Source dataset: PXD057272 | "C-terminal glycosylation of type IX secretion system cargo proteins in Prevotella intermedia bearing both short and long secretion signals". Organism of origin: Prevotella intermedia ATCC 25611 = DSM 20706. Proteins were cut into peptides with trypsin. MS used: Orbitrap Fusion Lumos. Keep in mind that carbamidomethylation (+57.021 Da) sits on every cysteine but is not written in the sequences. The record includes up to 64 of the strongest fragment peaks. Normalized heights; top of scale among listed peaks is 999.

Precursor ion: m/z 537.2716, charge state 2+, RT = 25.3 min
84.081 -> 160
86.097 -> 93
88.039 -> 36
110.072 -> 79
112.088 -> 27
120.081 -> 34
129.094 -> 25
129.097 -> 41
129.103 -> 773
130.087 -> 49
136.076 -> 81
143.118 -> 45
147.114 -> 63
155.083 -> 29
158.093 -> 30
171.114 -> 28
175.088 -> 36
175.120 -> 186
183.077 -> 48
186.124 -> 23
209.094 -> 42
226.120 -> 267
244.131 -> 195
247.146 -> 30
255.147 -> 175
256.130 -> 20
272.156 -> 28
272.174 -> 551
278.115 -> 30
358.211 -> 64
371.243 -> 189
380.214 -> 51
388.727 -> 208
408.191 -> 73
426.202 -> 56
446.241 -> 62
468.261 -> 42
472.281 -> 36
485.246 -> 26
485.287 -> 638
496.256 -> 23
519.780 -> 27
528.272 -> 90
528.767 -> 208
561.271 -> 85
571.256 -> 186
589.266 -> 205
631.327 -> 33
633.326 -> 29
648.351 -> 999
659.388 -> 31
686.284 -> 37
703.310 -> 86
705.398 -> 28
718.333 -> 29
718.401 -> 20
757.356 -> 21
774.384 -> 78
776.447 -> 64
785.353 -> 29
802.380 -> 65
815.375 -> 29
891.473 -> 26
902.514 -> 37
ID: (-17.03)-QADKYNVPR
Reliability: confident
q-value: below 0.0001
Protein: Elongation factor G (fusA, A0A0S3UJJ2)
Organism: Prevotella intermedia
Residues whose order the peaks leave open: Q1-A2
Fragment annotation: Imm-K-NH3 = 84.081; Imm-D = 88.039; Imm-R-NH3 = 112.088; Imm-Y = 136.076; a2 = 155.083; y1-NH3 = 158.093; y1 = 175.120; b2 = 183.077; DK internal = 244.131; y2-NH3 = 255.147; y2 = 272.174; YN internal = 278.115; y3 = 371.243; y6-NH3++ = 380.214; y6++ = 388.727; b4-H2O = 408.191; b4 = 426.202; y7++ = 446.241; y4-NH3 = 468.261; y4 = 485.287; prec-H2O++ = 528.272; prec-NH3++ = 528.767; a5 = 561.271; b5-H2O = 571.256; b5 = 589.266; y5-NH3 = 631.327; y5 = 648.351; b6-NH3 = 686.284; b6 = 703.310; a7 = 774.384; y6 = 776.447; b7-NH3 = 785.353; b7 = 802.380; y7 = 891.473